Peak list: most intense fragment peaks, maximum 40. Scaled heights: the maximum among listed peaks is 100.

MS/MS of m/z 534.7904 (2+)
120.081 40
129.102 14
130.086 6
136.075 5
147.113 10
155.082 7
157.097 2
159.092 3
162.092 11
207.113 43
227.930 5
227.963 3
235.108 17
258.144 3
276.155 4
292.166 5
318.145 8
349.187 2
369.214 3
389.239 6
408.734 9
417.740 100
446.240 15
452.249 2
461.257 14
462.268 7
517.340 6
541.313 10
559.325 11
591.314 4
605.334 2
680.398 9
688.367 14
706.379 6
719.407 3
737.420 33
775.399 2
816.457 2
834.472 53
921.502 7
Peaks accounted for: 147.113 y1 +K, 276.155 y2 +E, 389.239 y3 +I, 517.340 y4 +K, 680.398 y5 +Y, 737.420 y6 +G, 369.214 y6(2+), 834.472 y7 +P, 417.740 y7(2+), 921.502 y8 +S, 461.257 y8(2+), 235.108 b2 +FS, 129.102 y1-H2O, 130.086 y1-NH3, 258.144 y2-H2O, 719.407 y6-H2O, 816.457 y7-H2O, 408.734 y7-H2O(2+), 452.249 y8-H2O(2+), 207.113 a2, 155.082 internal-PG, 292.166 internal-YK, 318.145 internal-PGY, 349.187 internal-GYK, 446.240 internal-PGYK, 462.268 internal-GYKI, 559.325 internal-PGYKI, 688.367 internal-PGYKIE, 120.081 imm(F), 136.075 imm(Y)
Call: FSPGYKIEK 99%
Modified residues: none
Formula: C51H77N11O14
Mass error: +1.0 ppm
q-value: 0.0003
Observed mass: 1067.566 Da
Order taken from the database: none

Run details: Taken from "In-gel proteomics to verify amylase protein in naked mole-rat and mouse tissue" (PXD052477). The study's record names Mus musculus and Heterocephalus glaber. Sample conditions: extract: in-gel tryptic digest. The proteins were cleaved with trypsin. These are HCD spectra acquired on Orbitrap Exploris 480.